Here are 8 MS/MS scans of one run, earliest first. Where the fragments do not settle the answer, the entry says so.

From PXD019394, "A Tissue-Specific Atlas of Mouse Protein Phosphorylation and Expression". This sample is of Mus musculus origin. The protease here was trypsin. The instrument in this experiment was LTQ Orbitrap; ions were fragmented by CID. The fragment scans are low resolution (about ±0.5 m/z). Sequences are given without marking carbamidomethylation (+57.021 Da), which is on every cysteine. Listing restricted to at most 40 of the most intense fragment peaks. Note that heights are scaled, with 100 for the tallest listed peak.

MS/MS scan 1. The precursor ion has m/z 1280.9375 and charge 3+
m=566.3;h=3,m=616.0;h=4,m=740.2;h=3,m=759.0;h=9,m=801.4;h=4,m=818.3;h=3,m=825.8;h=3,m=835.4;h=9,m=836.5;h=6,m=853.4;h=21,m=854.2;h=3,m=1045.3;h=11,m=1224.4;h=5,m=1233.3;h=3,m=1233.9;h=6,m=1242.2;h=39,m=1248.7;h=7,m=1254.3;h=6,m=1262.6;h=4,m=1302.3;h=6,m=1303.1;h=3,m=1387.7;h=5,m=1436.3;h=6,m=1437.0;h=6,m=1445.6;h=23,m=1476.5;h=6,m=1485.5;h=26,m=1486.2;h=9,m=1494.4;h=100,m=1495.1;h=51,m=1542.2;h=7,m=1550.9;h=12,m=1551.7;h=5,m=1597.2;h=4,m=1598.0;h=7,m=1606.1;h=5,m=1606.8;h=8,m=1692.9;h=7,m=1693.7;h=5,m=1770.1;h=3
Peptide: VALGDGVQLPPGDYSTT(+79.97)PGGTLFSTT(+79.97)PGGTRIIYDR selected as M+1, less likely, 20%; alternatively VALGDGVQLPPGDYS(+79.97)TTPGGTLFSTT(+79.97)PGGTRIIYDR selected as M+1, less likely, 15%; alternatively VALGDGVQLPPGDYST(+79.97)TPGGTLFSTT(+79.97)PGGTRIIYDR selected as M+1, less likely, 5%; alternatively VALGDGVQLPPGDYSTT(+79.97)PGGTLFS(+79.97)TTPGGTRIIYDR selected as M+1, less likely, 5%; alternatively anything else, about even, 55%
The doubt is over which residue is modified.
Observed mass: 3839.791 Da (M+1 peak)
Labelled peaks, taking the likeliest candidate:
m=566.3;h=3 y4,m=616.0;h=4 y11-H3PO4^2+,m=740.2;h=3 none,m=759.0;h=9 y13^2+,m=801.4;h=4 none,m=818.3;h=3 none,m=825.8;h=3 none,m=835.4;h=9 y6,m=836.5;h=6 none,m=853.4;h=21 b9,m=854.2;h=3 b9 13C,m=1045.3;h=11 y19^2+,m=1224.4;h=5 none,m=1233.3;h=3 none,m=1233.9;h=6 none,m=1242.2;h=39 none,m=1248.7;h=7 none,m=1254.3;h=6 none,m=1262.6;h=4 none,m=1302.3;h=6 y23-H2O^2+,m=1303.1;h=3 none,m=1387.7;h=5 none,m=1436.3;h=6 none,m=1437.0;h=6 none,m=1445.6;h=23 y26^2+,m=1476.5;h=6 none,m=1485.5;h=26 y27-H2O^2+ or y27-NH3^2+,m=1486.2;h=9 none,m=1494.4;h=100 y27^2+,m=1495.1;h=51 none,m=1542.2;h=7 none,m=1550.9;h=12 y28^2+,m=1551.7;h=5 none,m=1597.2;h=4 none,m=1598.0;h=7 none,m=1606.1;h=5 none,m=1606.8;h=8 none,m=1692.9;h=7 y31^2+,m=1693.7;h=5 none,m=1770.1;h=3 none

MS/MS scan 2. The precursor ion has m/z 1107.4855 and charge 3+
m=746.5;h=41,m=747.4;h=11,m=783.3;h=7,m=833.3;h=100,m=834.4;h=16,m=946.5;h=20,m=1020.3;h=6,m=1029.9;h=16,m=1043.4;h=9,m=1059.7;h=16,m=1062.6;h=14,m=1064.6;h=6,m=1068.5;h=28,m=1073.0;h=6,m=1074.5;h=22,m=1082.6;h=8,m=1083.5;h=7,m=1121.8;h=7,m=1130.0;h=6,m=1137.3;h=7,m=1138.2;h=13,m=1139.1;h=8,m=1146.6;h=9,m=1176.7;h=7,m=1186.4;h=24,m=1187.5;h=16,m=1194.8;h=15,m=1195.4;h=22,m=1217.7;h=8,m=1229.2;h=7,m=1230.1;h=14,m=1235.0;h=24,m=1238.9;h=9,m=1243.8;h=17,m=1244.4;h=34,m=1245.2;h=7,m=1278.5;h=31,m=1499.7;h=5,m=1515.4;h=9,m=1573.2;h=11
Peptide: LLGS(+79.97)SDDLSSDS(+79.97)EGHIAEESALLSPQQAFR selected as M+1, less likely, 10%; alternatively LLGSS(+79.97)DDLSSDS(+79.97)EGHIAEESALLSPQQAFR selected as M+1, less likely, 10%; alternatively LLGS(+79.97)SDDLSS(+79.97)DSEGHIAEESALLSPQQAFR selected as M+1, less likely, 10%; alternatively LLGSS(+79.97)DDLSS(+79.97)DSEGHIAEESALLSPQQAFR selected as M+1, less likely, 10%; alternatively anything else, about even, 60%
The doubt is over which residue is modified.
Observed mass: 3319.435 Da (M+1 peak)
Labelled peaks, taking the likeliest candidate:
m=746.5;h=41 y6,m=747.4;h=11 y6 13C,m=783.3;h=7 b8-H3PO4,m=833.3;h=100 y7,m=834.4;h=16 y7 13C,m=946.5;h=20 y8,m=1020.3;h=6 none,m=1029.9;h=16 none,m=1043.4;h=9 none,m=1059.7;h=16 y9,m=1062.6;h=14 none,m=1064.6;h=6 none,m=1068.5;h=28 none,m=1073.0;h=6 none,m=1074.5;h=22 precursor-H3PO4^3+,m=1082.6;h=8 none,m=1083.5;h=7 none,m=1121.8;h=7 none,m=1130.0;h=6 none,m=1137.3;h=7 none,m=1138.2;h=13 none,m=1139.1;h=8 none,m=1146.6;h=9 none,m=1176.7;h=7 y21^2+,m=1186.4;h=24 none,m=1187.5;h=16 none,m=1194.8;h=15 none,m=1195.4;h=22 b23-H3PO4^2+,m=1217.7;h=8 y11,m=1229.2;h=7 none,m=1230.1;h=14 none,m=1235.0;h=24 b23-H2O^2+,m=1238.9;h=9 b24-H3PO4^2+,m=1243.8;h=17 none,m=1244.4;h=34 b23^2+,m=1245.2;h=7 none,m=1278.5;h=31 b24-H2O^2+,m=1499.7;h=5 b28^2+,m=1515.4;h=9 none,m=1573.2;h=11 b29^2+

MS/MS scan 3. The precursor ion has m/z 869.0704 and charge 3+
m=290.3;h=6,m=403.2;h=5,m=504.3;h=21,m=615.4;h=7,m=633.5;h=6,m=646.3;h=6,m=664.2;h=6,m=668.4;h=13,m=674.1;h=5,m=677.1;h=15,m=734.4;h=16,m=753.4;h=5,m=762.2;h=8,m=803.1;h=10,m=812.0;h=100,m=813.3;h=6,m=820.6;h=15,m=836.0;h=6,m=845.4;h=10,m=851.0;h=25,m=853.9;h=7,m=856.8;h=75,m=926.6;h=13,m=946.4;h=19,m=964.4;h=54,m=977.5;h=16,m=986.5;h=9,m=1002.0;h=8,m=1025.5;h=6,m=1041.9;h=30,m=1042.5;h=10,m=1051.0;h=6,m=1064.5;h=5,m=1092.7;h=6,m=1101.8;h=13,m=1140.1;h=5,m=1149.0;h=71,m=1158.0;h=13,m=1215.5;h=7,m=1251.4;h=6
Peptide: VPS(+79.97)SGSSTLENTLSTVTETETLDR selected as M+1, less likely, 25%; alternatively VPSS(+79.97)GSSTLENTLSTVTETETLDR selected as M+1, less likely, 25%; alternatively VPSSGS(+79.97)STLENTLSTVTETETLDR selected as M+1, less likely, 15%; alternatively VPSSGSS(+79.97)TLENTLSTVTETETLDR selected as M+1, less likely, 15%; alternatively anything else, less likely, 20%
The doubt is over which residue is modified.
Observed mass: 2604.189 Da (M+1 peak)
Labelled peaks, taking the likeliest candidate:
m=290.3;h=6 y2,m=403.2;h=5 y3,m=504.3;h=21 y4,m=615.4;h=7 y5-H2O,m=633.5;h=6 y5,m=646.3;h=6 none,m=664.2;h=6 b7-H2O,m=668.4;h=13 b13-H2O^2+,m=674.1;h=5 y12-H2O^2+,m=677.1;h=15 b13^2+,m=734.4;h=16 y6,m=753.4;h=5 none,m=762.2;h=8 none,m=803.1;h=10 none,m=812.0;h=100 b16-H2O^2+,m=813.3;h=6 none,m=820.6;h=15 b16^2+,m=836.0;h=6 none,m=845.4;h=10 y7-H2O,m=851.0;h=25 none,m=853.9;h=7 none,m=856.8;h=75 none,m=926.6;h=13 none,m=946.4;h=19 y8-H2O,m=964.4;h=54 y8,m=977.5;h=16 b19-H2O^2+,m=986.5;h=9 b19^2+,m=1002.0;h=8 b20-H3PO4^2+,m=1025.5;h=6 b10,m=1041.9;h=30 b20-H2O^2+,m=1042.5;h=10 none,m=1051.0;h=6 b20^2+,m=1064.5;h=5 none,m=1092.7;h=6 b21-H2O^2+,m=1101.8;h=13 b21^2+,m=1140.1;h=5 none,m=1149.0;h=71 b22-H2O^2+,m=1158.0;h=13 b22^2+,m=1215.5;h=7 b23^2+,m=1251.4;h=6 y11

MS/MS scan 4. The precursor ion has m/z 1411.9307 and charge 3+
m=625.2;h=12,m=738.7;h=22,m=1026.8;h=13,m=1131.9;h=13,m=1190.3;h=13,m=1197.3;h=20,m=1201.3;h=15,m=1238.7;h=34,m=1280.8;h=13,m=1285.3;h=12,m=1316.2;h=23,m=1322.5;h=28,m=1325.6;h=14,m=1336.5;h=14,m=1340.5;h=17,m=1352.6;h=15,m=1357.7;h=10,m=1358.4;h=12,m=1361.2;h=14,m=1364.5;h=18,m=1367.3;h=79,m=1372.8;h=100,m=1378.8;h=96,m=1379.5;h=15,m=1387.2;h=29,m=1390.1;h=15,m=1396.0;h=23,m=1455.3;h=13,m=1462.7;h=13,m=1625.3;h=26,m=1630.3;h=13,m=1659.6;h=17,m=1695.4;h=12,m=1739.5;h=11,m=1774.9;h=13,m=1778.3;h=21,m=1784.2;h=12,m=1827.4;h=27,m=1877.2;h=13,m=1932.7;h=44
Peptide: TS(+79.97)PLTSPTNCSHGGLS(+79.97)PSMLDYDTENLNSEEIYSSLR selected as M+1, less likely, 30%; alternatively TS(+79.97)PLTS(+79.97)PTNCSHGGLSPSMLDYDTENLNSEEIYSSLR selected as M+1, less likely, 15%; alternatively TS(+79.97)PLTSPTNCS(+79.97)HGGLSPSMLDYDTENLNSEEIYSSLR selected as M+1, less likely, 10%; alternatively TS(+79.97)PLTSPT(+79.97)NCSHGGLSPSMLDYDTENLNSEEIYSSLR selected as M+1, less likely, 5%; alternatively anything else, about even, 40%
The doubt is over which residue is modified.
Observed mass: 4232.770 Da (M+1 peak)
Labelled peaks, taking the likeliest candidate:
m=625.2;h=12 y5,m=738.7;h=22 none,m=1026.8;h=13 none,m=1131.9;h=13 none,m=1190.3;h=13 y20^2+,m=1197.3;h=20 y10,m=1201.3;h=15 none,m=1238.7;h=34 y21^2+,m=1280.8;h=13 b23-H2O^2+,m=1285.3;h=12 none,m=1316.2;h=23 none,m=1322.5;h=28 none,m=1325.6;h=14 none,m=1336.5;h=14 none,m=1340.5;h=17 b24^2+,m=1352.6;h=15 none,m=1357.7;h=10 none,m=1358.4;h=12 none,m=1361.2;h=14 none,m=1364.5;h=18 none,m=1367.3;h=79 none,m=1372.8;h=100 none,m=1378.8;h=96 precursor-H3PO4^3+,m=1379.5;h=15 b14-H3PO4,m=1387.2;h=29 none,m=1390.1;h=15 none,m=1396.0;h=23 b25-H2O^2+,m=1455.3;h=13 y26-H3PO4^2+,m=1462.7;h=13 none,m=1625.3;h=26 none,m=1630.3;h=13 none,m=1659.6;h=17 b16-H3PO4,m=1695.4;h=12 none,m=1739.5;h=11 none,m=1774.9;h=13 y31-H2O^2+,m=1778.3;h=21 y32-H3PO4^2+,m=1784.2;h=12 y31^2+,m=1827.4;h=27 y32^2+,m=1877.2;h=13 b33-H2O^2+,m=1932.7;h=44 y16

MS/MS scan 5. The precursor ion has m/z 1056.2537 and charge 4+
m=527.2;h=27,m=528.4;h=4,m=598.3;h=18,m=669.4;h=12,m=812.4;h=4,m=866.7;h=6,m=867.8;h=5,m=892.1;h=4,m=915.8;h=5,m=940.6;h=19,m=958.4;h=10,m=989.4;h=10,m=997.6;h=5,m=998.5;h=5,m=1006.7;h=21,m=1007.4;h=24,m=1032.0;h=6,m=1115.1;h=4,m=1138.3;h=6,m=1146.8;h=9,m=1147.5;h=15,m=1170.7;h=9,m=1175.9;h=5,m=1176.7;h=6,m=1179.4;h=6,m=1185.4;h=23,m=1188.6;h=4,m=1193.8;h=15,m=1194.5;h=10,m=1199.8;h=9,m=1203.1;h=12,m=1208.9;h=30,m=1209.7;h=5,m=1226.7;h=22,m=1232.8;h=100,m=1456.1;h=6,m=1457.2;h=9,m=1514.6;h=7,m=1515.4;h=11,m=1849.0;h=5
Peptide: SS(+79.97)PPRPQPPPPLLGTVSS(+79.97)PSSS(+79.97)PTHLWPSEVIAAPPSAR, less likely, 25%; alternatively S(+79.97)SPPRPQPPPPLLGTVSS(+79.97)PSSS(+79.97)PTHLWPSEVIAAPPSAR, less likely, 5%; alternatively anything else, more likely than not, 70%
The doubt is over which residue is modified.
Observed mass: 4220.986 Da
Labelled peaks, taking the likeliest candidate:
m=527.2;h=27 y5,m=528.4;h=4 y5 13C,m=598.3;h=18 y6,m=669.4;h=12 y7,m=812.4;h=4 none,m=866.7;h=6 y16^2+,m=867.8;h=5 none,m=892.1;h=4 none,m=915.8;h=5 none,m=940.6;h=19 none,m=958.4;h=10 none,m=989.4;h=10 none,m=997.6;h=5 none,m=998.5;h=5 y18^2+,m=1006.7;h=21 none,m=1007.4;h=24 b9-NH3,m=1032.0;h=6 precursor-H3PO4^4+,m=1115.1;h=4 b31-H3PO4^3+,m=1138.3;h=6 none,m=1146.8;h=9 none,m=1147.5;h=15 b31^3+,m=1170.7;h=9 none,m=1175.9;h=5 none,m=1176.7;h=6 y12-H2O,m=1179.4;h=6 none,m=1185.4;h=23 b32^3+,m=1188.6;h=4 b22-H2O^2+,m=1193.8;h=15 none,m=1194.5;h=10 y12,m=1199.8;h=9 none,m=1203.1;h=12 none,m=1208.9;h=30 b33^3+,m=1209.7;h=5 none,m=1226.7;h=22 b34-H2O^3+,m=1232.8;h=100 b34^3+,m=1456.1;h=6 none,m=1457.2;h=9 none,m=1514.6;h=7 none,m=1515.4;h=11 none,m=1849.0;h=5 none

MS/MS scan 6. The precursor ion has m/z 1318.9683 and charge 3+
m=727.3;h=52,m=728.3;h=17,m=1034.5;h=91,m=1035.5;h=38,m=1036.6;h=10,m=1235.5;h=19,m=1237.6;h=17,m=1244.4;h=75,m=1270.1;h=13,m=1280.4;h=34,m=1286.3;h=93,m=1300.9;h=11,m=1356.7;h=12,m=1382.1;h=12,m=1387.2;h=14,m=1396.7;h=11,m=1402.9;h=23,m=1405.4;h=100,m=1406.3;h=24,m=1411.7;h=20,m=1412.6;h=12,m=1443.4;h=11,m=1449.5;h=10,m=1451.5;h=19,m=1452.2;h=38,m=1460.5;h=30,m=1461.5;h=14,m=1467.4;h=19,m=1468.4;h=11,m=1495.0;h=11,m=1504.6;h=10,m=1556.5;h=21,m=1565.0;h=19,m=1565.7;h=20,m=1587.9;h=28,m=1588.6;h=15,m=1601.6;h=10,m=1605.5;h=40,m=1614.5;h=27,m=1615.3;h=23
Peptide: FTSSQTQS(+79.97)PTPPKPPS(+79.97)PSFELGLSNFPPLPGAAGNLK selected as M+1, about even, 45%; alternatively FTSSQTQS(+79.97)PTPPKPPSPS(+79.97)FELGLSNFPPLPGAAGNLK selected as M+1, less likely, 10%; alternatively FTSSQTQSPT(+79.97)PPKPPS(+79.97)PSFELGLSNFPPLPGAAGNLK selected as M+1, less likely, 5%; alternatively FTSS(+79.97)QTQSPTPPKPPS(+79.97)PSFELGLSNFPPLPGAAGNLK selected as M+1, less likely, 5%; alternatively anything else, less likely, 35%
The doubt is over which residue is modified.
Observed mass: 3953.883 Da (M+1 peak)
Labelled peaks, taking the likeliest candidate:
m=727.3;h=52 y8,m=728.3;h=17 y8 13C,m=1034.5;h=91 y11,m=1035.5;h=38 y11 13C,m=1036.6;h=10 none,m=1235.5;h=19 none,m=1237.6;h=17 b23-H3PO4^2+,m=1244.4;h=75 y24^2+,m=1270.1;h=13 none,m=1280.4;h=34 none,m=1286.3;h=93 precursor-H3PO4^3+,m=1300.9;h=11 none,m=1356.7;h=12 y26^2+,m=1382.1;h=12 none,m=1387.2;h=14 b25^2+,m=1396.7;h=11 none,m=1402.9;h=23 none,m=1405.4;h=100 y27^2+,m=1406.3;h=24 none,m=1411.7;h=20 b26-H3PO4^2+,m=1412.6;h=12 none,m=1443.4;h=11 none,m=1449.5;h=10 b13-H2O,m=1451.5;h=19 none,m=1452.2;h=38 none,m=1460.5;h=30 b26^2+ or b27-H3PO4^2+,m=1461.5;h=14 none,m=1467.4;h=19 b13,m=1468.4;h=11 b13 13C,m=1495.0;h=11 none,m=1504.6;h=10 y29^2+,m=1556.5;h=21 none,m=1565.0;h=19 none,m=1565.7;h=20 b29-H3PO4^2+,m=1587.9;h=28 y30^2+,m=1588.6;h=15 none,m=1601.6;h=10 none,m=1605.5;h=40 none,m=1614.5;h=27 b29^2+,m=1615.3;h=23 none

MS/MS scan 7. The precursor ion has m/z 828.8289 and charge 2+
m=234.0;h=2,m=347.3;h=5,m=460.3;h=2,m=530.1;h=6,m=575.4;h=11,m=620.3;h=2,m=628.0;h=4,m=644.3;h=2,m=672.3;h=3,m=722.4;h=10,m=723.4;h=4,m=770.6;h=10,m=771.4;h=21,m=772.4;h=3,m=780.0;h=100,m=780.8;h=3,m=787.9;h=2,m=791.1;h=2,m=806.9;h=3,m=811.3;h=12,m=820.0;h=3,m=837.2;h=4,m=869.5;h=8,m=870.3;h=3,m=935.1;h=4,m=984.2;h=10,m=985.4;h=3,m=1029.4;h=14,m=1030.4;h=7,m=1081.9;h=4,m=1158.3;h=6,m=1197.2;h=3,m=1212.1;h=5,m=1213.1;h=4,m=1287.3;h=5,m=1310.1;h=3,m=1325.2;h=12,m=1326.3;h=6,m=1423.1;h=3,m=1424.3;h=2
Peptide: S(+79.97)SDEECFFDLLSK, about even, 60%; alternatively SS(+79.97)DEECFFDLLSK, about even, 40%
The doubt is over which residue is modified.
Source protein: G-protein-signaling modulator 1 (Gpsm1, Q6IR34)
Observed mass: 1655.643 Da
Labelled peaks, taking the likeliest candidate:
m=234.0;h=2 y2,m=347.3;h=5 y3,m=460.3;h=2 y4,m=530.1;h=6 b5-H3PO4,m=575.4;h=11 y5,m=620.3;h=2 none,m=628.0;h=4 b5,m=644.3;h=2 y10^2+,m=672.3;h=3 none,m=722.4;h=10 y6,m=723.4;h=4 y6 13C,m=770.6;h=10 none,m=771.4;h=21 none,m=772.4;h=3 none,m=780.0;h=100 precursor-H3PO4^2+,m=780.8;h=3 none,m=787.9;h=2 b6,m=791.1;h=2 none,m=806.9;h=3 none,m=811.3;h=12 none,m=820.0;h=3 none,m=837.2;h=4 b7-H3PO4,m=869.5;h=8 y7,m=870.3;h=3 y7 13C,m=935.1;h=4 b7,m=984.2;h=10 b8-H3PO4,m=985.4;h=3 none,m=1029.4;h=14 y8,m=1030.4;h=7 y8 13C,m=1081.9;h=4 none,m=1158.3;h=6 y9,m=1197.2;h=3 b9,m=1212.1;h=5 none,m=1213.1;h=4 none,m=1287.3;h=5 y10,m=1310.1;h=3 none,m=1325.2;h=12 b11-H3PO4,m=1326.3;h=6 b11-H3PO4 13C,m=1423.1;h=3 none,m=1424.3;h=2 none

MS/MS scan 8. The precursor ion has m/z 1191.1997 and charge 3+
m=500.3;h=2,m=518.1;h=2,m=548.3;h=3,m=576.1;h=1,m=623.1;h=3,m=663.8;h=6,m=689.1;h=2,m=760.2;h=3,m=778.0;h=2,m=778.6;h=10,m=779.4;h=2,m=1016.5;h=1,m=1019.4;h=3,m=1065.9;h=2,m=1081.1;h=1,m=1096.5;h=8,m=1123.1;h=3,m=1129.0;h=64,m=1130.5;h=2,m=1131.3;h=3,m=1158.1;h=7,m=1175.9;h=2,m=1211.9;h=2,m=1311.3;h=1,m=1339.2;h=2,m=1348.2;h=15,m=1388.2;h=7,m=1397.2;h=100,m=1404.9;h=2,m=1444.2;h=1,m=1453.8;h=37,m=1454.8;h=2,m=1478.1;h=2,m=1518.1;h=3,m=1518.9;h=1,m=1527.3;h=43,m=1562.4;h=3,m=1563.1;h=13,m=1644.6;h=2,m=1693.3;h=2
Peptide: DAPYAFLPSWYVETM(+15.99)TQDLPPLSKT(+79.97)PS(+79.97)PKD selected as M+1, about even, 45%; alternatively DAPYAFLPSWYVETM(+15.99)TQDLPPLS(+79.97)KTPS(+79.97)PKD selected as M+1, about even, 40%; alternatively DAPYAFLPSWYVETM(+15.99)TQDLPPLS(+79.97)KT(+79.97)PSPKD selected as M+1, less likely, 10%
The doubt is over which residue is modified.
Source protein: Decapping and exoribonuclease protein (Dxo, O70348)
Observed mass: 3570.577 Da (M+1 peak)
Labelled peaks, taking the likeliest candidate:
m=500.3;h=2 b5-H2O,m=518.1;h=2 none,m=548.3;h=3 none,m=576.1;h=1 none,m=623.1;h=3 y5,m=663.8;h=6 y11^2+,m=689.1;h=2 none,m=760.2;h=3 none,m=778.0;h=2 none,m=778.6;h=10 b7,m=779.4;h=2 b7 13C,m=1016.5;h=1 none,m=1019.4;h=3 y8,m=1065.9;h=2 none,m=1081.1;h=1 none,m=1096.5;h=8 none,m=1123.1;h=3 none,m=1129.0;h=64 y28^3+,m=1130.5;h=2 none,m=1131.3;h=3 none,m=1158.1;h=7 none,m=1175.9;h=2 none,m=1211.9;h=2 none,m=1311.3;h=1 none,m=1339.2;h=2 none,m=1348.2;h=15 y23-H3PO4^2+,m=1388.2;h=7 y23-H2O^2+,m=1397.2;h=100 y23^2+,m=1404.9;h=2 y24-H3PO4^2+,m=1444.2;h=1 none,m=1453.8;h=37 y24^2+,m=1454.8;h=2 none,m=1478.1;h=2 y25-H3PO4^2+,m=1518.1;h=3 none,m=1518.9;h=1 none,m=1527.3;h=43 y25^2+,m=1562.4;h=3 none,m=1563.1;h=13 y26^2+,m=1644.6;h=2 y27^2+,m=1693.3;h=2 none